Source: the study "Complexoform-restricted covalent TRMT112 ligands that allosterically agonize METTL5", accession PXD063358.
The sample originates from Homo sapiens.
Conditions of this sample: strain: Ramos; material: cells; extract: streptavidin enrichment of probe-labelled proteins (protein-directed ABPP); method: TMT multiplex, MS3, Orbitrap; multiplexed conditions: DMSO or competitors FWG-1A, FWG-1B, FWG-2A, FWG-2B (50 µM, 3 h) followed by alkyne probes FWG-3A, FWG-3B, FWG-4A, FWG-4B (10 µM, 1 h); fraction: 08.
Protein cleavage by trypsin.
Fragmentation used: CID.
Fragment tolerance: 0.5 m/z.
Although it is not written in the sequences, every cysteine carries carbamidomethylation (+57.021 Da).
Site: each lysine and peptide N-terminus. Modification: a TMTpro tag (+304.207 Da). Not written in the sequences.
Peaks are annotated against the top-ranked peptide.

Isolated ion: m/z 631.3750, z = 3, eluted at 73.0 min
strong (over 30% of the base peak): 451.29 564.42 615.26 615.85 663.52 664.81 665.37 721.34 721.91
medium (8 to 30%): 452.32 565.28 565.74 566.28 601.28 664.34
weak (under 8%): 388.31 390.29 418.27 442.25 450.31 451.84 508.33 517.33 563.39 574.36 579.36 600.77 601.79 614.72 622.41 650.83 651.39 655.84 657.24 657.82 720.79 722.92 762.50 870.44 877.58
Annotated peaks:
  451.29 y1 +K
  564.42 y2 +L
  663.52 y3 +V
  762.50 y4 +V
  877.58 y5 +D
  442.25 b1 +H
  508.33 b6++
  565.74 b7++ +D
  615.26 b8++ +V
  664.81 b9++ +V
  721.34 b10++ +L
  565.28 y2 13C
  664.34 y3 13C
Likeliest peptide: HPLFSEDVVLK
Estimated confidence: 99%
Modifications: only the fixed ones | Calculated monoisotopic mass: 1891.1064 Da | Precursor error: -1.7 ppm | Matched intensity: 66% | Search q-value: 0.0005 | Residues whose order the peaks leave open: P2-E6